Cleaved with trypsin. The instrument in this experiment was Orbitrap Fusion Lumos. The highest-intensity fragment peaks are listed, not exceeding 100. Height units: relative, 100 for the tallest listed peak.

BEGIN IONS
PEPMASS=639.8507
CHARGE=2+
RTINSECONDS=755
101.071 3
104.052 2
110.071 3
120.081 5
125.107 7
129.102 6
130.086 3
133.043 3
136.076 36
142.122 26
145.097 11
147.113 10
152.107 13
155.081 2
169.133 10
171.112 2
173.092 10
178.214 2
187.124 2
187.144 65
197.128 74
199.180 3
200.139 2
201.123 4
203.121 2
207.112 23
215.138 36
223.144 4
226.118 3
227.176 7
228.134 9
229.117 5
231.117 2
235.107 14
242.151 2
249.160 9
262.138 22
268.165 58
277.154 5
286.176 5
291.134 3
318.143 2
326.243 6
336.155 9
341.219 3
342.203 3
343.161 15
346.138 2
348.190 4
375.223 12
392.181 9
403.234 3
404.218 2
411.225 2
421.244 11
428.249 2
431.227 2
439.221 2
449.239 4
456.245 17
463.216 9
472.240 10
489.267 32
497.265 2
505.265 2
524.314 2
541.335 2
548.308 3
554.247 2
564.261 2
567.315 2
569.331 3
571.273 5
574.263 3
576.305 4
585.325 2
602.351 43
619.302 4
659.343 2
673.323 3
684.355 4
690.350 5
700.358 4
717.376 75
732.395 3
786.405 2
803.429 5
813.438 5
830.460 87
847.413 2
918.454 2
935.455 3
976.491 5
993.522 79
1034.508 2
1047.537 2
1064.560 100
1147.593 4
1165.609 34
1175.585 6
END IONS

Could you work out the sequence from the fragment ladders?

The precursor is at m/z 639.8507, its charge is 2+, and its neutral mass is 1277.687 Da.

Reading from the C-terminal end, the y series starts at water plus a proton (19.018):
y1 147.113: +128.095 = K
y2 262.138: +115.025 = D
y3 375.223: +113.085 = L/I
y4 489.267: +114.044 = N
y5 602.351: +113.084 = L/I
y6 717.376: +115.025 = D
y7 830.460: +113.084 = L/I
y8 993.522: +163.062 = Y
y9 1064.560: +71.038 = A
y10 1165.609: +101.049 = T
From the last y ion to the intact peptide (MH+): 113.09 = L/I

Start at 1.007 (a proton) and follow the b series from the N-terminus:
b2 215.138: +214.131 = a gap (could be L/I + T, in either order)
b3 286.176: +71.038 = A
b4 449.239: +163.063 = Y

With a calculated mass of 1277.687 Da, LTAYLDLNLDK is the matched peptide. Caveat: nothing in these steps tells L from I.

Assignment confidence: high
Interpreted peaks: 129.10: y1-H2O, 130.09: y1-NH3, 136.08: imm. Y, 145.10: internal TA-CO, 147.11: y1, 155.08: internal TA-H2O, 173.09: internal TA, 187.14: a2, 197.13: b2-H2O, 200.14: internal LN-CO, 201.12: internal LD-CO, 207.11: internal AY-CO, 215.14: b2, 228.13: internal LN, 229.12: internal LD, 235.11: internal AY, 249.16: internal YL-CO, 262.14: y2, 268.17: b3-H2O, 277.15: internal YL, 286.18: b3, 318.14: internal TAY-H2O, 336.16: internal TAY, 341.22: internal LNL, 342.20: internal LDL, 343.16: internal DLN, 348.19: internal AYL, 375.22: y3, 392.18: internal YLD, 421.24: a4, 431.23: b4-H2O, 449.24: b4, 456.25: internal LDLN, 463.22: internal AYLD, 472.24: y4-NH3, 489.27: y4, 497.27: y8²⁺, 505.27: internal YLDL, 585.33: y5-NH3, 602.35: y5, 659.34: b6-H2O, 717.38: y6, 813.44: y7-NH3, 830.46: y7, 976.49: y8-NH3, 993.52: y8, 1047.54: y9-NH3, 1064.56: y9, 1147.59: y10-H2O, 1165.61: y10